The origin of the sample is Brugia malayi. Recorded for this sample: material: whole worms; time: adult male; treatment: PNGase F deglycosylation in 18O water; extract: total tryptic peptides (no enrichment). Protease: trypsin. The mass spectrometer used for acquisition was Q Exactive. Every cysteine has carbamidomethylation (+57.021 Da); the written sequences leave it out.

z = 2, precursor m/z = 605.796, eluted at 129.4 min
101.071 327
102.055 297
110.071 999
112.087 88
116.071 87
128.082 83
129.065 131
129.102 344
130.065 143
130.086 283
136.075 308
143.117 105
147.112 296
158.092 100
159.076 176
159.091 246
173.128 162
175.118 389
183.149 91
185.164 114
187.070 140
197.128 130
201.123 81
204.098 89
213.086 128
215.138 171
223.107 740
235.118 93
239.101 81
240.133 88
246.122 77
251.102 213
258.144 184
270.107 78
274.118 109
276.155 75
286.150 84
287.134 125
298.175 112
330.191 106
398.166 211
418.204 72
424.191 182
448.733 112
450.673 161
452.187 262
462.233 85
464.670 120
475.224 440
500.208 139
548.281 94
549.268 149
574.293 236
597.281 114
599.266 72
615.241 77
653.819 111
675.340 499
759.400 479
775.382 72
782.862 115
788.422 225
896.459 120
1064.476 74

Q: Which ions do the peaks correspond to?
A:
147.11 → y1
276.16 → y2
462.23 → y3
549.27 → y4
759.40 → y6
896.46 → y7
448.73 → y7 2+
548.28 → y9 2+
187.07 → b2
452.19 → b4
1064.48 → b9
129.10 → y1-H2O
130.09 → y1-NH3
258.14 → y2-H2O
159.08 → a2
287.13 → a3
424.19 → a4
597.28 → precursor-NH3 2+
298.18 → PIS internal
101.07 → imm. Q
102.06 → imm. E
110.07 → imm. H
159.09 → imm. W

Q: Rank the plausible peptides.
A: DAQHPISWEK, probability 99%

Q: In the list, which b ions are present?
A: b2, b4 and b9.

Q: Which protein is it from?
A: Prion-like-, putative (Bma-ketn-1, A0A4E9FQM8), residues 2829 to 2838.

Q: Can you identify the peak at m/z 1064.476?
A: m/z: 1064.476 | Ion: b9 | Description: the first 9 residues (DAQHPISWE), charge 1+